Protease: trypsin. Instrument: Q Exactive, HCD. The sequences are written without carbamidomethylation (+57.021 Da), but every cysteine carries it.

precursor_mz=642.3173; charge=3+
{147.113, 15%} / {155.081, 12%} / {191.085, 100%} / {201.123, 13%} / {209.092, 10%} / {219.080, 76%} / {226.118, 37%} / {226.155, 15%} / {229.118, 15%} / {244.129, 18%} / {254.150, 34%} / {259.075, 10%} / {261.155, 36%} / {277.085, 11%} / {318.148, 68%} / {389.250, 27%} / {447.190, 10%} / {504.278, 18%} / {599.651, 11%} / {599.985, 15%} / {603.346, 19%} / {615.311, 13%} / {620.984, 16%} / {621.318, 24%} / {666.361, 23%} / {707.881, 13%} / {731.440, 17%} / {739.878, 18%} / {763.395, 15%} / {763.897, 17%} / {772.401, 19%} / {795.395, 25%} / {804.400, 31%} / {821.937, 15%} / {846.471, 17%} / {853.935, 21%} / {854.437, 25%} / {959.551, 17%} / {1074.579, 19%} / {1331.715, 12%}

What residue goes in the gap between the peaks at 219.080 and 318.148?
Peak-to-peak difference 99.068; matches valine (V), residue mass 99.068.

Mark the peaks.
y1+ = 147.113; b2-CH4SO+ = 155.081; a2+ = 191.085; internal-VE-CO = 201.123; b2+ = 219.080; internal-VE = 229.118; y2-NH3+ = 244.129; b3-CH4SO+ = 254.150; internal-EM(+15.99)-H2O = 259.075; y2+ = 261.155; internal-EM(+15.99) = 277.085; b3+ = 318.148; y3+ = 389.250; b4+ = 447.190; y4+ = 504.278; y5+ = 603.346; precursor-CH4SO+++ = 620.984; precursor-CH4SO+++ 13C = 621.318; y12++ = 666.361; y13-CH4SO++ = 707.881; y6+ = 731.440; y13++ = 739.878; y14-CH4SO++ = 772.401; y14-H2O++ = 795.395; y14++ = 804.400; y15-CH4SO++ = 821.937; y7+ = 846.471; y15++ = 853.935; y15++ 13C = 854.437; y8+ = 959.551; y9+ = 1074.579; y12+ = 1331.715

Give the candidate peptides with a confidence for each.
  M(+15.99)AVEM(+15.99)SGLDLDKVDKNK | confident, 99%

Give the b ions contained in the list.
b2, b3 and b4.

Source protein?
3-oxoacyl-[acyl-carrier-protein] synthase 2 (Cthe_0932, A3DDY7, Acetivibrio thermocellus), residues 83 to 99.